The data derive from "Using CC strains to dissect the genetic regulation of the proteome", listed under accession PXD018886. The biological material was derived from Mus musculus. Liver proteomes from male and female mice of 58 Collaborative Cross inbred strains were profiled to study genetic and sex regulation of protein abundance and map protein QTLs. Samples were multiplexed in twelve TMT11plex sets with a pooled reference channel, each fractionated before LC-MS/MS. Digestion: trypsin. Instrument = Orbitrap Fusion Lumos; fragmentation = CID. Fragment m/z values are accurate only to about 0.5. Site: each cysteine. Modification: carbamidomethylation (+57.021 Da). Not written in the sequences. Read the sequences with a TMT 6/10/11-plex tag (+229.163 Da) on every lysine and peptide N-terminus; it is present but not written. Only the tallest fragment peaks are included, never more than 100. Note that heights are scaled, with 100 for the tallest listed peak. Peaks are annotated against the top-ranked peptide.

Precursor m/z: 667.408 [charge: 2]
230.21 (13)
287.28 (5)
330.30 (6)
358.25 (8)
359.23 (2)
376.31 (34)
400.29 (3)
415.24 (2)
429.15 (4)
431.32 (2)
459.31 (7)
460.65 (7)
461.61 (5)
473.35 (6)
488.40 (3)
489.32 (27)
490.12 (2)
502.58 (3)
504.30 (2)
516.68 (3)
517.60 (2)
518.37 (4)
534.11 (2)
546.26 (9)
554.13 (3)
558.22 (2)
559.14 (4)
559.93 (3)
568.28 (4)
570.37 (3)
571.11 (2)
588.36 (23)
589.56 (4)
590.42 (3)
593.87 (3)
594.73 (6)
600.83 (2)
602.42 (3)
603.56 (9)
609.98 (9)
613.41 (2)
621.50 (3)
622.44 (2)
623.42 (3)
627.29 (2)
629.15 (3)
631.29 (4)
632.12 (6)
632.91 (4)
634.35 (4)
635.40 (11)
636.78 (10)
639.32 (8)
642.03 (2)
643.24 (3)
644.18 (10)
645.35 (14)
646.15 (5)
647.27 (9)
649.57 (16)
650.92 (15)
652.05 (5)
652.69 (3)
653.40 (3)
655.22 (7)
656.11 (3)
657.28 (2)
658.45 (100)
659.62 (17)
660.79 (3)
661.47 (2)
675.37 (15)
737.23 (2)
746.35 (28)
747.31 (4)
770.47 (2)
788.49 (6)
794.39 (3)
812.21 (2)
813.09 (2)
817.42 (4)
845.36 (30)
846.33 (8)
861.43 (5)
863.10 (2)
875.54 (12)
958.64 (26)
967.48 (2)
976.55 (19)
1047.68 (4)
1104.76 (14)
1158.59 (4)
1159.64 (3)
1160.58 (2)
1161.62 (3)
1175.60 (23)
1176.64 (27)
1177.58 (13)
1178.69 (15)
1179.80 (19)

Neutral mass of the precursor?
1332.801 Da, where the mass equals 2 times (m/z − 1.00728).

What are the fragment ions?
- 658.45: p-18^2
- 376.31: y1
- 845.36: b7
- 746.35: b6
- 489.32: y2
- 958.64: b8 or y7-18
- 588.36: y3
- 976.55: y7
- 675.37: b5
- 875.54: y6
- 546.26: b4
- 358.25: b2
- 846.33: b7+i
- 459.31: b3
- 788.49: y5
- 287.28: b1
- 1047.68: y8
- 747.31: b6+i
- 589.56: y3+i
- 817.42: a7
- 570.37: y3-18
- 770.47: y5-18
- 431.32: a3

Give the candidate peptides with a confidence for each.
GATSEAVLK
Estimated confidence: almost certain, 99%